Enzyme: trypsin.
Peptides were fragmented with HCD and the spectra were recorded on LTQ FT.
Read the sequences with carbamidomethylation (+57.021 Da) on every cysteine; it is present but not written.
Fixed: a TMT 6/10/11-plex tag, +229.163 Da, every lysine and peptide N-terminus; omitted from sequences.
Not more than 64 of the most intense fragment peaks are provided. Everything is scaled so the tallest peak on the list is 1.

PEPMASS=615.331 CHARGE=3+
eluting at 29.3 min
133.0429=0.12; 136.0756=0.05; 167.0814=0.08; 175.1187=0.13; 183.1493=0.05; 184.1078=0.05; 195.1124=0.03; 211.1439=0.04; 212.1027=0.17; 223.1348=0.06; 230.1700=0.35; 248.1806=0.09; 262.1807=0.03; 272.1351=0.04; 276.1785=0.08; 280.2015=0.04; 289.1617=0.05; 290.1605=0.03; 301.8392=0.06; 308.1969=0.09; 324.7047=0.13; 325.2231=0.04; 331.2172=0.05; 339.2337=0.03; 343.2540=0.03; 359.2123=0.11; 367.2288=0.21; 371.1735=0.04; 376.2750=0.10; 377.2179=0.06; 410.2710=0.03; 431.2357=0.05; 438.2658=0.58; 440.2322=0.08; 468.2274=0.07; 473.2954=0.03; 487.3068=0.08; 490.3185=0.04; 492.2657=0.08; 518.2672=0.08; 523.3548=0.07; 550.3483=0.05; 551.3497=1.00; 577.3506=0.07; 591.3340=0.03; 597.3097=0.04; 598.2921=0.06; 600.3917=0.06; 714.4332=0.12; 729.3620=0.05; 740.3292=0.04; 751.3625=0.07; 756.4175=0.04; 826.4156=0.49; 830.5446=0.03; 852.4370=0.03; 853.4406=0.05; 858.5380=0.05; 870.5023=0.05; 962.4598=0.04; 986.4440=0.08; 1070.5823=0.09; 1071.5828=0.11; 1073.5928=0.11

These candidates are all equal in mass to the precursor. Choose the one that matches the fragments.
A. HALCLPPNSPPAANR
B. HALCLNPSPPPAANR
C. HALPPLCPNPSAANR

HALPPLCPNPSAANR, choice C.

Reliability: 0.99
Interpreted peaks:
  133.0429 C(cam) immonium
  175.1187 y1
  183.1493 int. LP-CO
  184.1078 int. PN-CO
  195.1124 int. PP
  211.1439 int. LP
  212.1027 int. PN
  230.1700 intact tag
  272.1351 y2-NH3
  276.1785 b3++
  289.1617 y2
  308.1969 int. LPP
  324.7047 b4++
  339.2337 a1
  367.2288 b1
  371.1735 int. PLC
  410.2710 a2
  431.2357 y4
  438.2658 b2
  468.2274 int. PPLC
  518.2672 y5
  523.3548 a3
  551.3497 b3
  597.3097 y6-H2O
  598.2921 y6-NH3
  729.3620 y7
  826.4156 y8
  830.5446 a6
  858.5380 b6
  986.4440 y9